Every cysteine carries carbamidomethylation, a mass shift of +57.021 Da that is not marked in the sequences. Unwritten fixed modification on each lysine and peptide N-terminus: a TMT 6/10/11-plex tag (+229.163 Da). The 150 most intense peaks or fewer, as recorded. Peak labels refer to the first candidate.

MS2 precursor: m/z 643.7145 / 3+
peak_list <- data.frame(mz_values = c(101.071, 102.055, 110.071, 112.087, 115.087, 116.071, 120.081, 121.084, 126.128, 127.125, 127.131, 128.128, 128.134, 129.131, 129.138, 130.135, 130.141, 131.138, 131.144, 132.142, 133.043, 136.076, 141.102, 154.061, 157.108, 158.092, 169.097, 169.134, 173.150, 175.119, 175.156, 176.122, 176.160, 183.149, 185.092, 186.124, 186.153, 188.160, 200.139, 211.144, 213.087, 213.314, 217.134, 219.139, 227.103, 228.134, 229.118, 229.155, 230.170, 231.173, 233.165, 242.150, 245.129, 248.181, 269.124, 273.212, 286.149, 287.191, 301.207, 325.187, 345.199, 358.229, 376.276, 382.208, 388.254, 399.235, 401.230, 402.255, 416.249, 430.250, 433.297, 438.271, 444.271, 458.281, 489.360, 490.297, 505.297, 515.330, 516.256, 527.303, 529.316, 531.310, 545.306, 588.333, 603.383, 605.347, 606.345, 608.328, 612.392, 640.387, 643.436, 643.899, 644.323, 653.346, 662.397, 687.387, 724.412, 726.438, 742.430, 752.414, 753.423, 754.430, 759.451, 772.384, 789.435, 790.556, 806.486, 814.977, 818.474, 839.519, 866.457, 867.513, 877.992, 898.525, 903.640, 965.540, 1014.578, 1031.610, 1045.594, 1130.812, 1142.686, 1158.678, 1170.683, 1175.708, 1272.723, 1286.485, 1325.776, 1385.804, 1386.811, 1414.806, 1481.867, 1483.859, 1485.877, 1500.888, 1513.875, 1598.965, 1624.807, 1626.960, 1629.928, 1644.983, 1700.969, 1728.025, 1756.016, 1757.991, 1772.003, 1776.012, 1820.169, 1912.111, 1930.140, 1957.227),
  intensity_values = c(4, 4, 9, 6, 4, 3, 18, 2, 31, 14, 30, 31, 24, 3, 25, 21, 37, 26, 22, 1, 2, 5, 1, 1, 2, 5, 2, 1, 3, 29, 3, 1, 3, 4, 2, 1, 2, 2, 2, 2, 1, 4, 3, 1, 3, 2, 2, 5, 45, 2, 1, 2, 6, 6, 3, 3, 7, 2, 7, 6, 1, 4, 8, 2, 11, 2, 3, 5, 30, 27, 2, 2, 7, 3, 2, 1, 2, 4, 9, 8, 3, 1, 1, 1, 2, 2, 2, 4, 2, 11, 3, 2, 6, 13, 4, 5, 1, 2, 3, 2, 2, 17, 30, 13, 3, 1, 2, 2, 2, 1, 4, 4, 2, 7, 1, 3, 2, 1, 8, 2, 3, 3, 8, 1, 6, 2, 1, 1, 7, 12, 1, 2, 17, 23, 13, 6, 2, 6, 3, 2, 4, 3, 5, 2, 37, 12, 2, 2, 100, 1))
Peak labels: y1 +R = 175.119, y4 +VLQ = 515.330, y5 +F = 662.397, y6 +P = 759.451, y7^2 +R = 458.281, y9 +LF = 1175.708, b1 +A = 301.207, b2 +E = 430.250, b3 +P = 527.303, b4 +L = 640.387, b5 +N = 754.430, b6 +L = 867.513, b7 +F = 1014.578, b8 +R = 1170.683, b10 +PF = 1414.806, b11 +V = 1513.875, b12 +L = 1626.960, y1-H2O = 157.108, y1-NH3 = 158.092, y2-NH3 = 286.149, y3-NH3 = 399.235, y6-NH3 = 742.430, y7-NH3 = 898.525, y8-NH3 = 1045.594, y9-NH3 = 1158.678, y10-NH3 = 1272.723, y11-NH3 = 1385.804, a1 = 273.212, a2 = 402.255, a4 = 612.392, a5 = 726.438, a6 = 839.519, a8 = 1142.686, a10 = 1386.811, a11 = 1485.877, a12 = 1598.965, internal PLN = 325.187, internal FRP = 401.230, internal PLNL = 438.271, Q immonium = 101.071, E immonium = 102.055, R-NH3 immonium = 112.087, F immonium = 120.081, tag ion = 230.170, tag reporter = 126.128, tag reporter = 127.125, tag reporter = 127.131, tag reporter = 128.128, tag reporter = 128.134, tag reporter = 129.131, tag reporter = 129.138, tag reporter = 130.135, tag reporter = 130.141, tag reporter = 131.138, tag reporter = 131.144, F immonium 13C = 121.084, tag reporter 13C = 132.142, y1 13C = 176.122, tag ion 13C = 231.173
Leading candidate: AEPLNLFRPFVLQR
Match confidence: 99%
Next best: none
PTMs: only the fixed ones
Error: +0.9 ppm
Matched intensity: 57%
Backbone bonds with an ion: 13 of 13
Source protein: Inositol 1,4,5-trisphosphate receptor-interacting protein (ITPRIP, Q8IWB1)
Location: 497-510
Species: Homo sapiens
Observed mass: 1928.122 Da

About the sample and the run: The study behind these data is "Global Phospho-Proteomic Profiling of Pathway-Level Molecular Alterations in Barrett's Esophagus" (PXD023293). Biological source: Homo sapiens. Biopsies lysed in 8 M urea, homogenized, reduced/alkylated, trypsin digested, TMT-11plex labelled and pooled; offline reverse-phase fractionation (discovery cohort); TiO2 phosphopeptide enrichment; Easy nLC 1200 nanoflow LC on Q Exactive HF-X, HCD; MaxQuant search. The sample: material: esophageal biopsy; multiplexed: Barrett's esophagus, paired adjacent normal and non-Barrett's control biopsies. Digestion enzyme: trypsin. Which instrument? Q Exactive HF-X. Fragment peaks have been charge-reduced to 1+ wherever their charge could be determined.